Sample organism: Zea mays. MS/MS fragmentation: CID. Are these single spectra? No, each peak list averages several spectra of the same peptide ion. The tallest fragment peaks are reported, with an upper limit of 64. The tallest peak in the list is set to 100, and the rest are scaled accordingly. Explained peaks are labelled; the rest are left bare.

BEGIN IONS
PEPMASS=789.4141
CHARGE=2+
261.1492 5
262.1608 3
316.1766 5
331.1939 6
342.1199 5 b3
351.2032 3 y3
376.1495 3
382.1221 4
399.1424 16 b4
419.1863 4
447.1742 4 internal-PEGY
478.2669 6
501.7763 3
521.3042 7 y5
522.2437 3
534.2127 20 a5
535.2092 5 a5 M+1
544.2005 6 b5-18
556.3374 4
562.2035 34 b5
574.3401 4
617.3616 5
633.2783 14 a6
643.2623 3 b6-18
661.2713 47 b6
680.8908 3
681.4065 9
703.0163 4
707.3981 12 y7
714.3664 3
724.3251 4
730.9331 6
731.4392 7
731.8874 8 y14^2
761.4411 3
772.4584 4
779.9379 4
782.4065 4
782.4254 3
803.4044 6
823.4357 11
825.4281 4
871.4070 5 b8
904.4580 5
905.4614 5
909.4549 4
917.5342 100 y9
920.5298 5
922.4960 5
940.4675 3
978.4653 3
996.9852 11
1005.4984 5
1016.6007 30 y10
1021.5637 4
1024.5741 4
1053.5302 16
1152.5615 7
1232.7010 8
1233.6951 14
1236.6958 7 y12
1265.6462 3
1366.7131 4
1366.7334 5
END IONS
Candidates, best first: {"DPEGYVPISVVAGFK": "99%"}
Elemental formula: C74H112N16O22
Intensity explained: 57%